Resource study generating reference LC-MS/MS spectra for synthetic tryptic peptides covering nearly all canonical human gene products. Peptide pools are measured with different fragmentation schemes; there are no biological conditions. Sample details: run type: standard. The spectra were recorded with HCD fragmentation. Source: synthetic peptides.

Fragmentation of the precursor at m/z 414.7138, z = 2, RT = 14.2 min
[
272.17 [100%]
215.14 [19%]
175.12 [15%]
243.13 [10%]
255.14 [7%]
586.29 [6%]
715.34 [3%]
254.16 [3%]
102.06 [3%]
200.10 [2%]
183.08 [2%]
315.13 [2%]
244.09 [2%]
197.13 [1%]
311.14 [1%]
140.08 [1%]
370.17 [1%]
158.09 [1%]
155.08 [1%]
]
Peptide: LEAQDPR
Estimated confidence: confident, 98%
Formula: C34H57N11O13
Theoretical neutral mass: 827.4137 Da
Error: -0.8 ppm
Measured neutral mass: 827.413 Da
Residues whose order the peaks leave open: A3-D5
Labelled peaks: y1+ at 175.12; y2+ at 272.17; y5+ at 586.29; y6+ at 715.34; b2+ at 243.13; y1-NH3+ at 158.09; y2-H2O+ at 254.16; y2-NH3+ at 255.14; y3-NH3+ at 370.17; a2+ at 215.14; int(AQ) at 200.10; int(QD) at 244.09; int(AQD) at 315.13; imm E at 102.06